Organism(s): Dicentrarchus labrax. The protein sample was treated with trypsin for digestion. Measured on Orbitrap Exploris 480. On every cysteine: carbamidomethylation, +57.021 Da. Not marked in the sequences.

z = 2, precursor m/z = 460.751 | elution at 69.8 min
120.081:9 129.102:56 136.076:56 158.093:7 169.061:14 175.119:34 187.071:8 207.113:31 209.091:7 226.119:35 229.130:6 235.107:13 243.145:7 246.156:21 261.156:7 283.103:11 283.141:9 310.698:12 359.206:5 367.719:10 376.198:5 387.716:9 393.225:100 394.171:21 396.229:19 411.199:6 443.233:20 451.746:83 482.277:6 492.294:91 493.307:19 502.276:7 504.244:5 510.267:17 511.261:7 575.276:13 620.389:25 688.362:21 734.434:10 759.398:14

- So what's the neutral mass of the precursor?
  By the relation M = (m/z − 1.00728) × 2, M is 919.487 Da.

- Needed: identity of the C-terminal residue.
  Arginine, i.e. R.

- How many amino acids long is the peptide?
  The peptide has 8 residues.

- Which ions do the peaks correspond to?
  175.119 (y1 +R), 246.156 (y2 +A), 393.225 (y3 +F), 492.294 (y4 +V), 620.389 (y5 +K), 310.698 (y5++), 734.434 (y6 +N), 367.719 (y6++), 396.229 (y7++ +G), 187.071 (b2 +EG), 158.093 (y1-NH3), 229.130 (y2-NH3), 376.198 (y3-NH3), 359.206 (y6-NH3++), 387.716 (y7-NH3++), 169.061 (b2-H2O), 283.103 (b3-H2O), 411.199 (b4-H2O), 510.267 (b5-H2O), 451.746 (p-H2O++), 243.145 (int. NK), 120.081 (Imm-F)

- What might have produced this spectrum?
    EGNKVFAR (confidence 0.99)

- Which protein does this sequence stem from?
  Fibrinogen C-terminal domain-containing protein (LOC127374614, A0A8C4DSV2), residues 151 to 158; the same sequence is also encoded elsewhere (other genes: 1).

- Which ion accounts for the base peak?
  The ion at m/z 393.225 is y3, corresponding to the last 3 residues (FAR), charge 1+.

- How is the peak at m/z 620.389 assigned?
  m/z 620.389 corresponds to y5, i.e. the last 5 residues (KVFAR), charge 1+.

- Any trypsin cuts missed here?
  The number of missed sites is 1: after K4.